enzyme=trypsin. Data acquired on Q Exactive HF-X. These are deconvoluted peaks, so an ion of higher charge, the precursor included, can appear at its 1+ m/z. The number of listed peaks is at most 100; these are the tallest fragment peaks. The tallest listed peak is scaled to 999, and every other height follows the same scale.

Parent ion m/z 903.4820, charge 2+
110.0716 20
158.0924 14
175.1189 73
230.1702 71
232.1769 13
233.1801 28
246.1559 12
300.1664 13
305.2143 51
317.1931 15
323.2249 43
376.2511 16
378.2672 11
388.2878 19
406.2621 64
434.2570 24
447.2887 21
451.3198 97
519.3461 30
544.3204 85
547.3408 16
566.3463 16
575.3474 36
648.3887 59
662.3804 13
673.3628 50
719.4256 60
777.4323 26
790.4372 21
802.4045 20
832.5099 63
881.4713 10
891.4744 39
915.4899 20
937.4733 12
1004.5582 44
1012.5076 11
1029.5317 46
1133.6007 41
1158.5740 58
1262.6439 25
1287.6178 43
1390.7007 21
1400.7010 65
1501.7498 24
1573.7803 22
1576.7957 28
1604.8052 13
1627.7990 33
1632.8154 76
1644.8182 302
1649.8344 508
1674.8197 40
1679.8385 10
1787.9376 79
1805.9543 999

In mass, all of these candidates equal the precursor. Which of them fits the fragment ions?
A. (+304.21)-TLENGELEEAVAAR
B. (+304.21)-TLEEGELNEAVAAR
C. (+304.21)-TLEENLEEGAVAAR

Select C ((+304.21)-TLEENLEEGAVAAR). Matched fragment ions of the b and y series: 10 for A, 12 for B and 20 for C.

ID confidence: 99%
Matched peaks: {"y1": 175.1189, "y2": 246.1559, "y3": 317.1931, "y6": 544.3204, "y7": 673.3628, "y8": 802.4045, "y9": 915.4899, "y10": 1029.5317, "y11": 1158.5740, "y12": 1287.6178, "y13": 1400.7010, "b1": 406.2621, "b2": 519.3461, "b3": 648.3887, "b4": 777.4323, "b5": 891.4744, "b6": 1004.5582, "b7": 1133.6007, "b8": 1262.6439, "b10": 1390.7007, "y1-17": 158.0924, "y3-17": 300.1664, "y10-17": 1012.5076, "a1": 378.2672, "p": 1805.9543, "cleaved tag": 305.2143}